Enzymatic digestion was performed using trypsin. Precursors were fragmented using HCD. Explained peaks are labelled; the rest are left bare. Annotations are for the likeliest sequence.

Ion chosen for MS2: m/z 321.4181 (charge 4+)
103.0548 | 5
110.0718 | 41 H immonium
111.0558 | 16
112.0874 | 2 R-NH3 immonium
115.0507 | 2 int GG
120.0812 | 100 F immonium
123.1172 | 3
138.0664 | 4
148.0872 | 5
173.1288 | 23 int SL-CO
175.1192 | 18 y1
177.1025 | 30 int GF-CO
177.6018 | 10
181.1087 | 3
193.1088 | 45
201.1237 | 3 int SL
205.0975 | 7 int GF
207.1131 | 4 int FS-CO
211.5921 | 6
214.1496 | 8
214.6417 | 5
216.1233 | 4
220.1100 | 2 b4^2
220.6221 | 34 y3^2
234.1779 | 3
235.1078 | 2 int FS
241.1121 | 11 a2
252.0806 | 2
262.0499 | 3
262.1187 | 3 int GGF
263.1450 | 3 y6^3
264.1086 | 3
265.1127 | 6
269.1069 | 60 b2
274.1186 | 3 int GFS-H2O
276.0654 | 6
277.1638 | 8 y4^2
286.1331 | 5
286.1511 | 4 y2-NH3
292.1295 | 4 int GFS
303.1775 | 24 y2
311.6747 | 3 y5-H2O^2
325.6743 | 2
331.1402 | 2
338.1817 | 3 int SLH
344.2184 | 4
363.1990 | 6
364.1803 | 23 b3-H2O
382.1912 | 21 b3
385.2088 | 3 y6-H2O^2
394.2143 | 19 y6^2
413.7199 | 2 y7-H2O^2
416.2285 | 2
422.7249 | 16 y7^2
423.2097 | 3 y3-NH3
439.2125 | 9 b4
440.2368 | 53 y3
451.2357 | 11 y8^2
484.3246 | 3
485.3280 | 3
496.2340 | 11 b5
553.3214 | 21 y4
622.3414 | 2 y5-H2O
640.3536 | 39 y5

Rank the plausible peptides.
* HMIGGFSLHQR 0.99